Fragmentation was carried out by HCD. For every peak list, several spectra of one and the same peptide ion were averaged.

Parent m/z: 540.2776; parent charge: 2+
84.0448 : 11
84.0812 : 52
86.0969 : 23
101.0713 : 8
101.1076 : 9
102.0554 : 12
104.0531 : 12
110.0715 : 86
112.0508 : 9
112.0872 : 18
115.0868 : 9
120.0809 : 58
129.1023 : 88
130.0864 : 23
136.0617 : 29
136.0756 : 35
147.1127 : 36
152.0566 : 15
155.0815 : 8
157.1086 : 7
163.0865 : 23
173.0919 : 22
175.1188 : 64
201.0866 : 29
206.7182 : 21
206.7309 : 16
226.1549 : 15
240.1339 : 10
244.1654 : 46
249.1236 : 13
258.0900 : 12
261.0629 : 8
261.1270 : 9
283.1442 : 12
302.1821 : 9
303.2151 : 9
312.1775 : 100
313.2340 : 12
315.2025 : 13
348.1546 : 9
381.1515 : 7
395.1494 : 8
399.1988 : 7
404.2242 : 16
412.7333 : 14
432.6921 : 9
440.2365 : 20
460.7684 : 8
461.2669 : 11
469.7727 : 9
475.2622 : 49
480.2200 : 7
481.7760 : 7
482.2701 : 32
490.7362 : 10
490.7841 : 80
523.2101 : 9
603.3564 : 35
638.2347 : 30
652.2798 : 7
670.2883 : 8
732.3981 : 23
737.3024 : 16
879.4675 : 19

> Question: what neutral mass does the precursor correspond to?
It is 1078.541 Da, since (m/z − 1.00728) × 2 gives that value.

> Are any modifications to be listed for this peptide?
Negative.

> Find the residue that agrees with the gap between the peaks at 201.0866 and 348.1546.
The spacing comes out at 147.0680. That corresponds to phenylalanine (F), residue mass 147.0684.

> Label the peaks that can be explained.
175.1188  y1 +R
404.2242  y4 +AAS
475.2622  y5 +A
603.3564  y6 +K
302.1821  y6^2+
732.3981  y7 +E
879.4675  y8 +F
440.2365  y8^2+
201.0866  b2 +AE
348.1546  b3 +F
157.1086  y1-18
173.0919  a2
84.0448  imm. E-18
84.0812  imm. K-17
101.1076  imm. K
102.0554  imm. E
112.0872  imm. R-17
120.0809  imm. F

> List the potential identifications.
AEFEKAAASR
Probability: 99%

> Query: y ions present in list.
y1, y4, y5, y6, y7 and y8.